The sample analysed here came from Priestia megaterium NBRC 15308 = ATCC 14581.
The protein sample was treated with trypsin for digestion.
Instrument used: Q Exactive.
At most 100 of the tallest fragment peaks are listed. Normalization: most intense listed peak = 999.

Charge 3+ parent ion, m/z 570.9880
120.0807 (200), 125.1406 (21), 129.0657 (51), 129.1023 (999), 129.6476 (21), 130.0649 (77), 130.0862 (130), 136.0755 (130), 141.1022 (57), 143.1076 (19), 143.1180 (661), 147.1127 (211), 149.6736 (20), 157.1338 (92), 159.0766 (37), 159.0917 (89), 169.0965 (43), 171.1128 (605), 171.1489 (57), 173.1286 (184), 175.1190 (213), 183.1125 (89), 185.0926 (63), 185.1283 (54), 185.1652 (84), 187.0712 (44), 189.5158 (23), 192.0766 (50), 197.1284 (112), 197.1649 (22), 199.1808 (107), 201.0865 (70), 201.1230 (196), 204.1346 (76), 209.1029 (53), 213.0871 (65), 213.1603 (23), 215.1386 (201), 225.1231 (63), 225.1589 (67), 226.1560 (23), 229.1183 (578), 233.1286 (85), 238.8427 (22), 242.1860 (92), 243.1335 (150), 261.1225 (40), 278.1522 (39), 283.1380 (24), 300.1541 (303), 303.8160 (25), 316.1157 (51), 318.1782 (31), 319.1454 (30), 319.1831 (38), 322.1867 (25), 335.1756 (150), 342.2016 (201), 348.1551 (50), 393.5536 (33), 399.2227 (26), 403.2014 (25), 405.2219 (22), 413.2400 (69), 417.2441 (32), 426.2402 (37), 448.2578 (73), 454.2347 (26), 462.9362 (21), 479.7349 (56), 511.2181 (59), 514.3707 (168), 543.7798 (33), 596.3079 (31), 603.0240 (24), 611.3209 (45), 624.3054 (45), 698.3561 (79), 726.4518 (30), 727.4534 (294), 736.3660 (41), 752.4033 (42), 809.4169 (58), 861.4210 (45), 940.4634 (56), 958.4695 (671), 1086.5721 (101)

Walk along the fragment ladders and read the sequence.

Precursor m/z 570.9880, charge 3+, neutral mass 1709.942 Da.

y series, reading in from the C-terminus, initial value water plus a proton (19.018):
y1 147.1127: +128.0949 = K
y2 278.1522: +131.0395 = M
y3 335.1756: +57.0234 = G
y4 448.2578: +113.0822 = L/I
y5 611.3209: +163.0631 = Y
y6 698.3561: +87.0352 = S
y7 861.4210: +163.0649 = Y
y8 958.4695: +97.0485 = P
y9 1086.5721: +128.1026 = K
From the last y ion to the intact peptide (MH+): 624.38 = an unread stretch

b ladder from the N-terminus, baseline proton = 1.007:
b2 171.1128: +170.1055 = a gap that may be A + V, or G + L/I (this step gives no order)
b4 399.2227: +228.1099 = a gap that may be D + L/I, or E + V, or M + P (this step gives no order)

Between the cleavages of b 399.2227 and y 1086.5721, by the precursor mass: 226.16 = a gap consistent with L/I + L/I

The steps fix [170.1055 Da][228.1099 Da][226.16 Da]KPYSYLGMK, where a mass stands for residues that they leave open. Mass does not tell L from I, so L stands for either.

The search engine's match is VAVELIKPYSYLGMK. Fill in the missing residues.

VA accounts for the 170.1055 gap (calc. 170.106).
VE accounts for the 228.1099 gap (calc. 228.111).
LI accounts for the 226.16 gap (calc. 226.168).
Calculated mass 1709.943 Da; observed 1709.942 Da.

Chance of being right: 99%
Labelled peaks:
129.10	y(1)-H2O
958.47	y(8)
143.12	a(2)
171.11	b(2)
300.15	int AVE
147.11	y(1)
342.20	int VEL
335.18	y(3)
130.09	y(1)-NH3
136.08	imm Y
1086.57	y(9)
242.19	a(3)
698.36	y(6)
448.26	y(4)
413.24	int AVEL
511.22	int PYSY
940.46	y(8)-H2O
479.73	y(8)^2+
348.16	int PYS
624.31	int PYSYL
611.32	y(5)
861.42	y(7)
261.12	y(2)-NH3
278.15	y(2)
543.78	y(9)^2+
399.22	b(4)